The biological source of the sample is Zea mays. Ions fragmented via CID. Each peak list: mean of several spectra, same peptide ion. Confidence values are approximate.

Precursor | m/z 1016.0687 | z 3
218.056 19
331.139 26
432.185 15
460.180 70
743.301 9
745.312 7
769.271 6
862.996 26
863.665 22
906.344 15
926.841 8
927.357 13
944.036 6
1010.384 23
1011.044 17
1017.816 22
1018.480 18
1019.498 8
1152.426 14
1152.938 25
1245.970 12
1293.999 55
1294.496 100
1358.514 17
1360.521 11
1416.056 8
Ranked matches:
1. GC(+57.02)LEPWSNSYSVEETYGEDDHADDDR, 60%
Fragment matches: 769.271 is y_13++; 926.841 is y_16++; 1152.426 is y_20++; 1293.999 is y_22++; 1358.514 is y_23++; 218.056 is b_2+; 331.139 is b_3+; 460.180 is b_4+; 743.301 is b_6+; 927.357 is b_8-NH3+; 432.185 is a_4+; 1010.384 is precursor-NH3+++; 1152.938 is y_20++ isotope; 1294.496 is y_22++ isotope